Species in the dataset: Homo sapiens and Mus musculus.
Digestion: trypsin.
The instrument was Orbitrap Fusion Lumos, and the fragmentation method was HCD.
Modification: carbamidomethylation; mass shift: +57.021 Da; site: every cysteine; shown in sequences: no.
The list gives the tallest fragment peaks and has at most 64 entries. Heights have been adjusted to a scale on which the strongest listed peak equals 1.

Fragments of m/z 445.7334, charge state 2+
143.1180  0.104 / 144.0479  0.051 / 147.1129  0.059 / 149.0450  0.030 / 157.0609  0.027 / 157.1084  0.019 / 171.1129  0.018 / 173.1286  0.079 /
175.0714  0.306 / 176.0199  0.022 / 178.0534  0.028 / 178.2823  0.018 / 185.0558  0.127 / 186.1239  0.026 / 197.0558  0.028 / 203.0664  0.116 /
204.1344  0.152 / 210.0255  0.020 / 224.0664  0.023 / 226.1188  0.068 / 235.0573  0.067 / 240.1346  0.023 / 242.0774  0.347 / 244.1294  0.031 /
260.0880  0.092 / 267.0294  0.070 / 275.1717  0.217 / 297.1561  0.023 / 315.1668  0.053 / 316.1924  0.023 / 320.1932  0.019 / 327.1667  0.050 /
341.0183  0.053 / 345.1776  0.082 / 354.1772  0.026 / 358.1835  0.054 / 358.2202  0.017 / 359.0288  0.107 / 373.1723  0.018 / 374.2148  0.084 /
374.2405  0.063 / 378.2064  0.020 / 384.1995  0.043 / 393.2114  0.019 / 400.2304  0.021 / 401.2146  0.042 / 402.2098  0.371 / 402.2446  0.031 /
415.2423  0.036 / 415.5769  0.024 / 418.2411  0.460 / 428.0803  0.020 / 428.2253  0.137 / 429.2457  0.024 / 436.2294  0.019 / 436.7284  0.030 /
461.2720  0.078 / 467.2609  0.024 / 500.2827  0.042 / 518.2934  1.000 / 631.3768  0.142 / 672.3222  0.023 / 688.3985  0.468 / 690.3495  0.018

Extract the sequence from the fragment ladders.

The 2+ precursor ion, m/z 445.7334, has neutral mass 889.452 Da.

y ions read from the C-terminal end; the starting point is water plus a proton (19.018):
y1 147.1129: +128.0951 = K
y2 204.1344: +57.0215 = G
y3 275.1717: +71.0373 = A
y4 374.2405: +99.0688 = V
y5 461.2720: +87.0315 = S
y6 518.2934: +57.0214 = G
y7 631.3768: +113.0834 = L/I
y8 688.3985: +57.0217 = G
Going from the last y ion to the whole peptide (MH+): 202.06 = a gap consistent with A + M, or D + S

b series, N-terminal end first, starting from the mass of a proton (1.007):
b2 203.0664: +202.0591 = a gap consistent with A + M, or D + S
b3 260.0880: +57.0216 = G
b4 373.1723: +113.0843 = L/I

Putting the steps together: [gap 202.0591]GLGSVAGK. This is not a full sequence. I and L are not distinguished.

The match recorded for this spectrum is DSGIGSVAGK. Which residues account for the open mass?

DS weighs 202.059, for the gap of 202.0591.
Total: 889.451 Da calculated, 889.452 Da from the precursor.

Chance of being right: 0.99
Annotation: 143.1180 int(GI-CO); 147.1129 y1; 171.1129 int(GI); 175.0714 a2; 185.0558 b2-H2O; 186.1239 y2-H2O; 203.0664 b2; 204.1344 y2; 226.1188 int(GSV-H2O); 242.0774 b3-H2O; 244.1294 int(GSV); 260.0880 b3; 275.1717 y3; 315.1668 int(SGIG); 316.1924 y7^2; 345.1776 a4; 373.1723 b4; 374.2405 y4; 436.7284 prec-H2O^2; 461.2720 y5; 500.2827 y6-H2O; 518.2934 y6; 631.3768 y7; 688.3985 y8